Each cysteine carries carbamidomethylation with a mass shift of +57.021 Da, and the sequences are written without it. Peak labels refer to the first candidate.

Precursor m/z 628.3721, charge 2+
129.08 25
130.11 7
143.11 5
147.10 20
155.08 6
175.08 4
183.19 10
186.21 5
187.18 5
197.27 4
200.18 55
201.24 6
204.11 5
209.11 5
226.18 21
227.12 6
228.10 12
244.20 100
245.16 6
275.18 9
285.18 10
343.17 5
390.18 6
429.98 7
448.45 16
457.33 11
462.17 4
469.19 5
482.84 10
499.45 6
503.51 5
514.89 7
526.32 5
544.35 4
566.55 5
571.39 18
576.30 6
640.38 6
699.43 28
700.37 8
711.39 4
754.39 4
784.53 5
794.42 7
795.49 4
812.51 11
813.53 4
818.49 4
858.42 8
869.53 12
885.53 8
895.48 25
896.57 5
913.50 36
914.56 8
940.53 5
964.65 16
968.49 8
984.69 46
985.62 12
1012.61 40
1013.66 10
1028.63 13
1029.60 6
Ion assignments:
129.08 → a1+ or y1-H2O+
147.10 → y1+
226.18 → y2-H2O+
244.20 → y2+
457.33 → b9++
571.39 → b5+
699.43 → b7+
700.37 → b7+ 13C
784.53 → a8+
794.42 → b8-H2O+
812.51 → b8+
813.53 → b8+ 13C
869.53 → y9-H2O+
885.53 → a9+
895.48 → b9-H2O+
913.50 → b9+
914.56 → b9+ 13C
968.49 → y10-H2O+
1012.61 → b10+
1013.66 → b10+ 13C
Proposed peptides:
  RIVSDAGITVPK (confidence 99%)
Modifications: none
Elemental formula: C55H98N16O17
Theoretical neutral mass: 1254.7296 Da
Bond coverage: 6 of 11
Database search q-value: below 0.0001
Precursor neutral mass: 1254.730 Da

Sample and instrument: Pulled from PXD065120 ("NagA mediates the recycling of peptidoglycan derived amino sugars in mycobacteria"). The sample was prepared from Mycolicibacterium smegmatis. The sample: material: whole cells; medium: Middlebrook 7H9; time: mid-exponential phase (OD600 0.8); genotype: wild type. The protease here was trypsin. The instrument was Orbitrap Fusion. MS2 resolution: low (0.5 m/z tolerance).